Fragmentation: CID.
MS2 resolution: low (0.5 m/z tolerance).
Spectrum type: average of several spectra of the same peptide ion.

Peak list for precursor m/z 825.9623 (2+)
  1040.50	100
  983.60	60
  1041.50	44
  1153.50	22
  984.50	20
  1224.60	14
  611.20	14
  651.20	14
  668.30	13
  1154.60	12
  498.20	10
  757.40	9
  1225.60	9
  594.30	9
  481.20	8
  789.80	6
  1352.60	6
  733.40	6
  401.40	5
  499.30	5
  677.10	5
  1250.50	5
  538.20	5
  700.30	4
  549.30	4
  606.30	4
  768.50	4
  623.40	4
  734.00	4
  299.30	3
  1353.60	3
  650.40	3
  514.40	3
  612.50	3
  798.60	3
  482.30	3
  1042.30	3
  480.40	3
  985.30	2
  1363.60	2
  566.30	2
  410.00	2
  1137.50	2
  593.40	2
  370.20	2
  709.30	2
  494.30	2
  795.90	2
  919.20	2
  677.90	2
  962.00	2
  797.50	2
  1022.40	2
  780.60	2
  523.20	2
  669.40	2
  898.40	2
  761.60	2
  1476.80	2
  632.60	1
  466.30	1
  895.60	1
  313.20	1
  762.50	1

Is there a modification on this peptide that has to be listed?
No, none to report.

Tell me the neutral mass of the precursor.
1649.910 Da, from (m/z − 1.00728) × 2.

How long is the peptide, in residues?
The peptide is 16 residues long.

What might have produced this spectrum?
NALQALGPEGGEIILR, 99%

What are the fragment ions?
mz,ion
401.40,y3
410.00,b4-NH3
481.20,b5-NH3
482.30,b5-NH3+i
498.20,b5
514.40,y4
593.40,b6-H2O
594.30,b6-NH3
611.20,b6
650.40,b7-H2O
651.20,b7-NH3
668.30,b7
669.40,b7+i
677.10,y13(2+)
700.30,y6
733.40,y14(2+)
757.40,y7
983.60,y9
984.50,y9+i
1040.50,y10
1041.50,y10+i
1137.50,b12
1153.50,y11
1154.60,y11+i
1224.60,y12
1225.60,y12+i
1250.50,b13
1352.60,y13
1353.60,y13+i
1363.60,b14
1476.80,b15

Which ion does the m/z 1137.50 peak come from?
m/z 1137.50 is identified as b12, representing the first 12 residues (NALQALGPEGGE), charge 1+.

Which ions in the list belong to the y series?
y3, y4, y6, y7, y9, y10, y11, y12, y13 and y14.

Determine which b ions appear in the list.
b5, b6, b7, b12, b13, b14 and b15.